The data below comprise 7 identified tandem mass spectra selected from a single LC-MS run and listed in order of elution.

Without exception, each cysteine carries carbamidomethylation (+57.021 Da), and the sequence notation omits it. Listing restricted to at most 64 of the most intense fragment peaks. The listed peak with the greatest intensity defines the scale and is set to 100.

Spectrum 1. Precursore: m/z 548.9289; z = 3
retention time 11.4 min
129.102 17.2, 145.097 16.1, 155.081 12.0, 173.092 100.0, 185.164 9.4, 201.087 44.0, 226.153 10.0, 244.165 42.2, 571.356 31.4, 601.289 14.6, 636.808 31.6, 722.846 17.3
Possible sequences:
1) AETAAGGEEEEGAAKPK | 0.90
Molecular formula: C67H109N19O29
Monoisotopic mass: 1643.7639 Da
Precursor error: +0.6 ppm
Labelled peaks: 173.092 is a2, 201.087 is b2, 244.165 is y2, 636.808 is y13++, 571.356 is y6, 722.846 is y15++, 129.102 is y1-H2O, 601.289 is y12++, 226.153 is y2-H2O

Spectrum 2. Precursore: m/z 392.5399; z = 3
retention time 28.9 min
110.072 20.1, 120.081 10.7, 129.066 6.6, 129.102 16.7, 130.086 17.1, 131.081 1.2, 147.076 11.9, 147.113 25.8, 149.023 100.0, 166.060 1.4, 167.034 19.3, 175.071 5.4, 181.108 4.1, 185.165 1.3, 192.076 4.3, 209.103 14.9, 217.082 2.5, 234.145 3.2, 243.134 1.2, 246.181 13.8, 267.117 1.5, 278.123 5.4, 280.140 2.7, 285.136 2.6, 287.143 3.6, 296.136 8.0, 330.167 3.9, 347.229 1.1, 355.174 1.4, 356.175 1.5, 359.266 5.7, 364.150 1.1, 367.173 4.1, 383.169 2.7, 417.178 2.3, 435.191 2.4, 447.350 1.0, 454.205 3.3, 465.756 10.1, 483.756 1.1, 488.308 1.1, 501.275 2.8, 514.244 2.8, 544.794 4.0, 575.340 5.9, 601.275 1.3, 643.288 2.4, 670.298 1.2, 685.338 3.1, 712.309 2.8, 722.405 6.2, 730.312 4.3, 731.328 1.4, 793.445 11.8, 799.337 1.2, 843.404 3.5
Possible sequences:
1) SSAHAFSEIVK | 0.99
Molecular formula: C52H82N14O17
Monoisotopic mass: 1174.5982 Da
Precursor error: -0.3 ppm
Labelled peaks: 147.113 is y1, 110.072 is immonium H, 130.086 is y1-NH3, 129.102 is y1-H2O, 209.103 is internal-AH, 246.181 is y2, 147.076 is a2, 793.445 is y7, 120.081 is immonium F, 465.756 is y8++, 296.136 is internal-SAH, 722.405 is y6, 575.340 is y5, 359.266 is y3, 278.123 is internal-SAH-H2O, 175.071 is b2, 367.173 is internal-SAHA, 181.108 is internal-AH-CO, 544.794 is y10++, 330.167 is internal-SEI, 454.205 is b5, 501.275 is y9++, 383.169 is b4, 280.140 is internal-AHA, 217.082 is internal-SE, 435.191 is internal-AFSE, 356.175 is internal-HAF, 355.174 is a4, 601.275 is b6, 799.337 is b8-H2O, 243.134 is internal-EI, 670.298 is b7-H2O, 488.308 is y4, 364.150 is internal-FSE

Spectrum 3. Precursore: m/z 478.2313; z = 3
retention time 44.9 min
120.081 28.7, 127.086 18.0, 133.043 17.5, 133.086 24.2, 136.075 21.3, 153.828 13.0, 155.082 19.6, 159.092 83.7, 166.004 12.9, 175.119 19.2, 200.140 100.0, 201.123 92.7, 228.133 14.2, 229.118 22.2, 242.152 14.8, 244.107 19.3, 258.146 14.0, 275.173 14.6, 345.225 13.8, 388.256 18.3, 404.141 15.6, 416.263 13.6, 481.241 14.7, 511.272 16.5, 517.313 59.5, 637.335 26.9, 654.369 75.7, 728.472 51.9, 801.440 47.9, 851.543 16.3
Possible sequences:
1) VEGWCFHTAAVR | 0.99
Molecular formula: C64H93N19O17S
Monoisotopic mass: 1431.6718 Da
Precursor error: +0.2 ppm
Labelled peaks: 201.123 is a2, 159.092 is immonium W, 654.369 is y6, 517.313 is y5, 801.440 is y7, 120.081 is immonium F, 637.335 is y6-NH3, 229.118 is b2, 244.107 is internal-GW, 175.119 is y1, 133.043 is immonium C(cam), 404.141 is internal-GWC, 242.152 is internal-AAV, 481.241 is y8++, 258.146 is a3, 345.225 is y3, 416.263 is y4

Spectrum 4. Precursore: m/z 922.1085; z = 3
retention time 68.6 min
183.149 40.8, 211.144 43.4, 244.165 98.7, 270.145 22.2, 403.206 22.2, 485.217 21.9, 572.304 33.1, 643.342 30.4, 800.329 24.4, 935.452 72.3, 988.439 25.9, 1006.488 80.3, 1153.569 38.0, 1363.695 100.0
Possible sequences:
1) EHFAEEGSTVSVGAPLFAYEAGAEAPK | 0.90
Molecular formula: C124H182N30O42
Monoisotopic mass: 2763.3028 Da
Precursor error: +0.3 ppm
Labelled peaks: 1363.695 is y13, 244.165 is y2, 1006.488 is y10, 935.452 is y9, 211.144 is internal-PL, 183.149 is internal-PL-CO, 1153.569 is y11, 572.304 is y6, 643.342 is y7, 800.329 is b7, 485.217 is b4

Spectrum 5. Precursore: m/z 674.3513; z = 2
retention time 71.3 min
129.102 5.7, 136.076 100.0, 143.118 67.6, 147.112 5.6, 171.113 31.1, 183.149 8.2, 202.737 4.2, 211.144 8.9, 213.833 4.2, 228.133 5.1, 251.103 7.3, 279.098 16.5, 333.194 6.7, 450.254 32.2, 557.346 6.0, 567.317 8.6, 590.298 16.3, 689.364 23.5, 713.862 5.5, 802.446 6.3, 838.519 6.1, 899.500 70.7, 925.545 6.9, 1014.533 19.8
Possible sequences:
1) GLYDPLVQEWK | 0.99
Molecular formula: C64H94N14O18
Monoisotopic mass: 1346.6871 Da
Precursor error: +0.7 ppm
Labelled peaks: 136.076 is immonium Y, 899.500 is y7, 143.118 is a2, 450.254 is y7++, 171.113 is b2, 689.364 is y5, 1014.533 is y8, 279.098 is internal-YD, 590.298 is y4, 211.144 is internal-PL, 567.317 is internal-PLVQE, 183.149 is internal-PL-CO, 251.103 is internal-YD-CO, 333.194 is y2, 802.446 is y6, 129.102 is y1-H2O, 147.112 is y1, 228.133 is internal-VQ

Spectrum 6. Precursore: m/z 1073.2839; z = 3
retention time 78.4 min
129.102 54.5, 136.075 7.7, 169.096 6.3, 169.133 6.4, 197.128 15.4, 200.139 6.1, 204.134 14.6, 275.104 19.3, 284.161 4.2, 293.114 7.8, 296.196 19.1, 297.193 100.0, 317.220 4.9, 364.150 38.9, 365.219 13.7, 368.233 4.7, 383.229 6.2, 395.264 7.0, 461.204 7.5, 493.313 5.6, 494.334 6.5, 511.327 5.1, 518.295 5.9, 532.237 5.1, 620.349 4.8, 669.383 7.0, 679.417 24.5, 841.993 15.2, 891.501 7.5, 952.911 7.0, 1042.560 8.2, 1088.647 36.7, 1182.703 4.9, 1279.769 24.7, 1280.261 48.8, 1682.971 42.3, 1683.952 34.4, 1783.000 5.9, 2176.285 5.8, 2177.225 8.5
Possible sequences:
1) (+42.01)-SYAPAKPVSVPVVVVPTVVRPAAPLYSNLGK | 0.90
Molecular formula: C151H245N37O40
Monoisotopic mass: 3216.8275 Da
Precursor error: +0.7 ppm
Labelled peaks: 297.193 is internal-PAK, 129.102 is y1-H2O, 1280.261 is y25++ iso1, 1682.971 is y16, 364.150 is b3, 1088.647 is y21++, 1279.769 is y25++, 275.104 is b2-H2O, 296.196 is internal-VPV, 841.993 is y16++, 204.134 is y2, 1042.560 is b10, 293.114 is b2, 136.075 is immonium Y, 461.204 is b4, 891.501 is y8, 669.383 is b13++, 395.264 is internal-VPVV, 494.334 is internal-PVVVV, 383.229 is internal-PVSV, 518.295 is y5, 2176.285 is y21, 493.313 is internal-PAKPV, 532.237 is b5, 317.220 is y3, 368.233 is internal-APAK, 284.161 is internal-PVS

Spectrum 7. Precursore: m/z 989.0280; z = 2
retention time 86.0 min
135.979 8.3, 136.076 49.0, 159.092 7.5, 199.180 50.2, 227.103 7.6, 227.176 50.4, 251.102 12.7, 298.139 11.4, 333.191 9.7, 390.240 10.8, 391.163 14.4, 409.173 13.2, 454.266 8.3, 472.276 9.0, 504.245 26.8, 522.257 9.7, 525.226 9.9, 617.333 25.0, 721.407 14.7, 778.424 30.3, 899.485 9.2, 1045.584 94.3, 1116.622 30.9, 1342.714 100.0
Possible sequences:
1) LIYSGTPEAPGIGFAGLWK | 0.90
Molecular formula: C95H141N21O25
Monoisotopic mass: 1976.0407 Da
Precursor error: +0.4 ppm
Labelled peaks: 1342.714 is y13, 1045.584 is y10, 227.176 is b2, 199.180 is a2, 136.076 is immonium Y, 1116.622 is y11, 778.424 is y7, 617.333 is b6-H2O, 721.407 is y6, 409.173 is internal-YSGT, 251.102 is internal-YS, 298.139 is internal-PEA, 390.240 is b3, 333.191 is y2, 227.103 is internal-PE, 159.092 is immonium W

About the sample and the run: The proteins packaged in purified particles of medusavirus, a large DNA virus from hot spring water that infects Acanthamoeba, were identified. A single shotgun proteomics run of the purified virions was acquired. The sample: organism: Medusavirus; material: purified virus particles; extract: whole virion proteins, tryptic digest; genome: AP018495. Enzymatic digestion was performed using trypsin. The mass spectrometer was Q Exactive Plus.